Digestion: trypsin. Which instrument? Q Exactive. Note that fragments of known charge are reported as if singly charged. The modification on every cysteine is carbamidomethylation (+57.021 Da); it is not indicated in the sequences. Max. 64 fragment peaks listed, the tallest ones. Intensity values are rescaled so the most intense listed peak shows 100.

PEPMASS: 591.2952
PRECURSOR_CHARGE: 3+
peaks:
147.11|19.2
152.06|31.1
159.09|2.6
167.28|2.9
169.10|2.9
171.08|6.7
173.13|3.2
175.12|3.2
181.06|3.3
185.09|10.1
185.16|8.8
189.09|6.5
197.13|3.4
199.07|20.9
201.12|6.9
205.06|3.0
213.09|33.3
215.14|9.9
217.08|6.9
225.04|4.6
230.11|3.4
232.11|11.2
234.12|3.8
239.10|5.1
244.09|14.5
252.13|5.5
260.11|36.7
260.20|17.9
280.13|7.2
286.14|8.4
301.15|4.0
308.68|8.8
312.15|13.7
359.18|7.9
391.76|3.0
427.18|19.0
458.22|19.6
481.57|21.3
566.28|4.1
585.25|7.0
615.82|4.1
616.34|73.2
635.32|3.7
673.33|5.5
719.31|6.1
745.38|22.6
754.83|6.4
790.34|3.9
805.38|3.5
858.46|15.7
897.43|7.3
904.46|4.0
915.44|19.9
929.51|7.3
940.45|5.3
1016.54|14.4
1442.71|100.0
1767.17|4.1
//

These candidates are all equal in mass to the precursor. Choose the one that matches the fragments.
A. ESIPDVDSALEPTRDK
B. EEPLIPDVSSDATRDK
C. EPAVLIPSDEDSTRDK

Final answer: A, ESIPDVDSALEPTRDK.

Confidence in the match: 99%
Assignments: 147.11 = y(1); 173.13 = internal SI-CO; 185.09 = internal PD-CO; 189.09 = a(2); 199.07 = b(2)-H2O; 201.12 = internal SI; 213.09 = internal PD; 217.08 = b(2); 308.68 = y(5)++; 312.15 = b(3)-H2O; 427.18 = internal PDVD; 481.57 = y(13)+++; 566.28 = y(10)++; 585.25 = internal PDVDSA; 615.82 = y(11)++; 616.34 = y(5); 673.33 = y(12)++; 745.38 = y(6); 858.46 = y(7); 929.51 = y(8); 1016.54 = y(9); 1442.71 = y(13)